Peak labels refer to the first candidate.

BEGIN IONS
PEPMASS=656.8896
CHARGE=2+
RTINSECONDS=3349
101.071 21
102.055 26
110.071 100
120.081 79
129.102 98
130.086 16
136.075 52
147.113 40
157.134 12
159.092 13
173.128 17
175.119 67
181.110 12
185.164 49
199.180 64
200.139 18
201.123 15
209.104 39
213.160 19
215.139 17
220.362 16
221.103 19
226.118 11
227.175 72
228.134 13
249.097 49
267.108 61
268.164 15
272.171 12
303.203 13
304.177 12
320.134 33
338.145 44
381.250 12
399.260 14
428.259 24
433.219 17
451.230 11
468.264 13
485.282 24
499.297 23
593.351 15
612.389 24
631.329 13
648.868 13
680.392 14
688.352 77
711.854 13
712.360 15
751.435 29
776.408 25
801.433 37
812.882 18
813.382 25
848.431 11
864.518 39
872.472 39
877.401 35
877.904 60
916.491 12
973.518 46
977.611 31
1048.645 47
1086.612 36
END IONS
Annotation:
- y1 +R, 175.119
- y4 +GHV, 468.264
- y5 +Y, 631.329
- y6 +G, 688.352
- y7 +I, 801.433
- y8 +A, 872.472
- y9 +T, 973.518
- y10 +L, 1086.612
- b2 +LL, 227.175
- a2, 199.180
- LLTA internal, 399.260
- imm(H), 110.071
- imm(Y), 136.075
Best match: LLLTAIGYGHVR (prob. 99%)
PTMs: none; Formula: C61H101N17O15; Mass error: -1.3 ppm; Matched intensity: 32%; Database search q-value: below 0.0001
Likely co-fragmented peptide: EHALLAYTLGVK, charge 2, m/z 657.87; its peaks: y1 147.113, b2 267.108, y3 303.203, b3 338.145, b4 451.230, y6 680.392, y7 751.435, y8 864.518, y10 1048.645

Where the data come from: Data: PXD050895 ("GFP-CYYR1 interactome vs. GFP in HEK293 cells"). The origin of the sample is Homo sapiens. Sample conditions: strain: HEK293; material: cell lysate; extract: GFP-Trap affinity pull-down. Enzyme: trypsin. Mass spectrometer Q Exactive HF-X, fragmentation HCD.